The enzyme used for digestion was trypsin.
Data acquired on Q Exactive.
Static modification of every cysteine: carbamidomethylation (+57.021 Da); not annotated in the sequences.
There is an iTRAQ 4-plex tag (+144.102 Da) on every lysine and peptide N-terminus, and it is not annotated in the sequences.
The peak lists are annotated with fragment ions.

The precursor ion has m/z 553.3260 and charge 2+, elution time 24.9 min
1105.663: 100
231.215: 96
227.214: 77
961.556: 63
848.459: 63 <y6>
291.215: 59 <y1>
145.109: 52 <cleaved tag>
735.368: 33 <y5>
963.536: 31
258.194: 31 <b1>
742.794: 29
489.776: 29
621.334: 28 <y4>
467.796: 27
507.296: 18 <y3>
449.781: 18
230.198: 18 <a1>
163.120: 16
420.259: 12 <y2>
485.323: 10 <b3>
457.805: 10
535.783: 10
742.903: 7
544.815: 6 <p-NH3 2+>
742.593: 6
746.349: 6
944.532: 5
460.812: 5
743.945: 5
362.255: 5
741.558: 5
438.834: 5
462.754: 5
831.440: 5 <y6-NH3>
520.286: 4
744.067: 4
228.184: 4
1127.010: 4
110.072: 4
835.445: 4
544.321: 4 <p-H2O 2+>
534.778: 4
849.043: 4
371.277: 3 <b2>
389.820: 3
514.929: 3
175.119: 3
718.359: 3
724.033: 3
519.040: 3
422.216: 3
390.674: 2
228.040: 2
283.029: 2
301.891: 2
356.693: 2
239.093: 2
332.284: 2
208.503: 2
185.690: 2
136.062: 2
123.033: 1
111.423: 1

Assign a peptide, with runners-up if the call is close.
#1 IINNSEK (0.99)

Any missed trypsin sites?
There are none.

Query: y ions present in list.
y1, y2, y3, y4, y5 and y6.